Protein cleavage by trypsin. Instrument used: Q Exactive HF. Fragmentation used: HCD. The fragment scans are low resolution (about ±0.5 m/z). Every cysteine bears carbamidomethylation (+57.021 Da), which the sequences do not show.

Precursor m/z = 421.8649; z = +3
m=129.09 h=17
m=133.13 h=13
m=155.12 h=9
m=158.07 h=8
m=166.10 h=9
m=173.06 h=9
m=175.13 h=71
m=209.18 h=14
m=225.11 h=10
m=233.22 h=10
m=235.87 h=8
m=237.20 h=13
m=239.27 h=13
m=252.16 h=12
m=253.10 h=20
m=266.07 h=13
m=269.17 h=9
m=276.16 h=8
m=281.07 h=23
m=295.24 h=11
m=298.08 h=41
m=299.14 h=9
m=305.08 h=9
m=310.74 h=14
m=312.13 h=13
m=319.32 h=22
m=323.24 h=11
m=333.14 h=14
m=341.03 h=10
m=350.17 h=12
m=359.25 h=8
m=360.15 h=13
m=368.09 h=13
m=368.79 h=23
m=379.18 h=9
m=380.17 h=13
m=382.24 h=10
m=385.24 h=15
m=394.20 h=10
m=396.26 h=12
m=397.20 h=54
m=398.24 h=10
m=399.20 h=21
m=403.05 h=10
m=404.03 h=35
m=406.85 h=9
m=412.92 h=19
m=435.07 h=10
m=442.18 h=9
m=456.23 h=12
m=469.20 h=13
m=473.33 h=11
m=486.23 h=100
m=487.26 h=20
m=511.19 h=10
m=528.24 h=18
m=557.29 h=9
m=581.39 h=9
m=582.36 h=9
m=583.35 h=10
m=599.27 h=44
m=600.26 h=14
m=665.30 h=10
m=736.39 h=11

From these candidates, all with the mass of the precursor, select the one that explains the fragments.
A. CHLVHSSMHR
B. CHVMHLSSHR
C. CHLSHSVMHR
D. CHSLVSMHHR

Answer: B

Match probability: 0.99
Peak assignments:
158.07  y1-NH3
175.13  y1
298.08  b2
312.13  y2
333.14  b5(2+)
368.79  y6(2+) or y9(3+)
379.18  b3-H2O
397.20  b3
398.24  b3 M+1
399.20  y3
469.20  y4-NH3
486.23  y4
487.26  y4 M+1
528.24  b4
599.27  y5
600.26  y5 M+1
665.30  b5
736.39  y6